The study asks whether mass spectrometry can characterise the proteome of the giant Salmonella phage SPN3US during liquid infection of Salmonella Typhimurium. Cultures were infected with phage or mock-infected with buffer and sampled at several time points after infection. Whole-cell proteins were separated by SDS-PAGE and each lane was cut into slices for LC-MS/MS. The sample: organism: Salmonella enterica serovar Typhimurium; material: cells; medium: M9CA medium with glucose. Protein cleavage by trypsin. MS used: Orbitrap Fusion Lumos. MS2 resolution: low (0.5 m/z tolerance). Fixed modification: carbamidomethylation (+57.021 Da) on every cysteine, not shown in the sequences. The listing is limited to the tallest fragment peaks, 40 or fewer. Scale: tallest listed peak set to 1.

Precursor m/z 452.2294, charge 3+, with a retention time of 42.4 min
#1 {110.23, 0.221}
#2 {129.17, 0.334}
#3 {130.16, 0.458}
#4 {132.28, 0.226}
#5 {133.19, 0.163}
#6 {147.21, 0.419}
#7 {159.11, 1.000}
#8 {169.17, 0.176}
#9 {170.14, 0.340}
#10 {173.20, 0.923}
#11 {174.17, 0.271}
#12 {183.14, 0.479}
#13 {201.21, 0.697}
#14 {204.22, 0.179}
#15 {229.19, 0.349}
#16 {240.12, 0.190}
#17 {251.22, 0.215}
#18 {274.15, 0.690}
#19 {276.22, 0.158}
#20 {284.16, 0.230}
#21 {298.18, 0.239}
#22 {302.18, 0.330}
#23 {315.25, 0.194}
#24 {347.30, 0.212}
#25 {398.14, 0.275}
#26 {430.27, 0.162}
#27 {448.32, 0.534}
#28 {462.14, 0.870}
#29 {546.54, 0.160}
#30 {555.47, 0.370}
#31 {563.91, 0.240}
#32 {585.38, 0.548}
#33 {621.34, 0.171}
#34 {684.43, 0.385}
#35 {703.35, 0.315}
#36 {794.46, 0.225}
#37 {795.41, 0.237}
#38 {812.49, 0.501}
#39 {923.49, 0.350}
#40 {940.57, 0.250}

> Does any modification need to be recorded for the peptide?
None to report.

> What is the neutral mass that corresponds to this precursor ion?
Take the m/z, subtract 1.00728, multiply what remains by 3, and you get 1353.666 Da.

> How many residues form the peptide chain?
Number of residues: 11.

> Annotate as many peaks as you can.
| m/z | ion |
|---|---|
| 110.23 | imm H |
| 129.17 | y1-H2O |
| 130.16 | y1-NH3 |
| 147.21 | y1 |
| 159.11 | imm W |
| 201.21 | a2 |
| 229.19 | b2 |
| 276.22 | y2 |
| 347.30 | y3 |
| 430.27 | y4-H2O |
| 448.32 | y4 |
| 563.91 | y9++ |
| 585.38 | y5 |
| 621.34 | y10++ |
| 684.43 | y6 |
| 794.46 | y7-H2O |
| 812.49 | y7 |
| 940.57 | y8 |

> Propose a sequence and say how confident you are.
LDWQQVHTAEK
P(correct): 0.99

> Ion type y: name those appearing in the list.
y1, y2, y3, y4, y5, y6, y7, y8, y9 and y10.